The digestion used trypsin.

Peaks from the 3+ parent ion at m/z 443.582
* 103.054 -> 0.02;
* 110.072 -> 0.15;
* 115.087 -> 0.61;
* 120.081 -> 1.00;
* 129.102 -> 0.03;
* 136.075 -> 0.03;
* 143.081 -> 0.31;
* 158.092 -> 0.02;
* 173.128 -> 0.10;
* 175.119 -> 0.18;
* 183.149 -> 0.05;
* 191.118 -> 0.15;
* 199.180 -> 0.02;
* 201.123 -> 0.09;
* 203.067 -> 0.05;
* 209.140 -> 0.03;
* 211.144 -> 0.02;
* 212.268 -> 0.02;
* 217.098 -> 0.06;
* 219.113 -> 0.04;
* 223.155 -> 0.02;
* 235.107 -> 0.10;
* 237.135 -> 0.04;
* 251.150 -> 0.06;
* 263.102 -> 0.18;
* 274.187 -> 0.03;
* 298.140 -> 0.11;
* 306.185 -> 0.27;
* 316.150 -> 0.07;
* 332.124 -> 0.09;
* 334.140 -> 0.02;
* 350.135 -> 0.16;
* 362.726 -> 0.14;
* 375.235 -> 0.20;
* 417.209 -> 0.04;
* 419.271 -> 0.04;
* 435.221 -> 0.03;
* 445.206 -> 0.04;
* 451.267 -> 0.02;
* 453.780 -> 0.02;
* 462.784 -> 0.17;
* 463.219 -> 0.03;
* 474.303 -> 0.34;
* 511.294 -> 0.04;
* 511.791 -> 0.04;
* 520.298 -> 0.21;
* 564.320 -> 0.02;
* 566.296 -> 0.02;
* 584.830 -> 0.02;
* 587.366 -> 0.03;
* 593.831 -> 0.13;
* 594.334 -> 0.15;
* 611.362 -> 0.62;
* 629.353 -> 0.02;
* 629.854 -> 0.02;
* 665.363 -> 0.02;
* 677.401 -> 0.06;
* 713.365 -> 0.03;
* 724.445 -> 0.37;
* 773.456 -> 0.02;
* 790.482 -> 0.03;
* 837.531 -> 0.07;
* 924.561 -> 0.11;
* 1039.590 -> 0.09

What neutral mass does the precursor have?
1327.724 Da, where the mass equals 3 times (m/z − 1.00728).

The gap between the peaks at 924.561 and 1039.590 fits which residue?
The residue matching the gap of 115.029 is aspartate (D), residue mass 115.027.

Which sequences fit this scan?
AAFDSLLHVTVR
Estimated confidence: 99%
Alternative assignments: none found

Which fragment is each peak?
y1 at 175.119, y2 at 274.187, y3 at 375.235, y4 at 474.303, y5 at 611.362, y5++ at 306.185, y6 at 724.445, y6++ at 362.726, y7 at 837.531, y7++ at 419.271, y8 at 924.561, y8++ at 462.784, y9 at 1039.590, y9++ at 520.298, y10++ at 593.831, y11++ at 629.353, b2 at 143.081, y1-NH3 at 158.092, y5-NH3 at 594.334, y8-H2O++ at 453.780, y9-H2O++ at 511.294, y10-H2O++ at 584.830, a2 at 115.087, int SL-CO at 173.128, int AF-CO at 191.118, int SL at 201.123, int DS at 203.067, int HV-CO at 209.140, int AF at 219.113, int LH-CO at 223.155, int FD-CO at 235.107, int HV at 237.135, int LH at 251.150, int FD at 263.102, int DSL-H2O at 298.140, int DSL at 316.150, int FDS-H2O at 332.124, int AFD at 334.140, int FDS at 350.135, int SLLH at 451.267, int FDSL at 463.219, imm. H at 110.072, imm. F at 120.081, y11++ M+1 at 629.854

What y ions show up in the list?
y1, y2, y3, y4, y5, y6, y7, y8, y9, y10 and y11.

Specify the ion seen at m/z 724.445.
At m/z 724.445: y6, corresponding to the last 6 residues (LHVTVR), charge 1+.

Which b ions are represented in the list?
b2.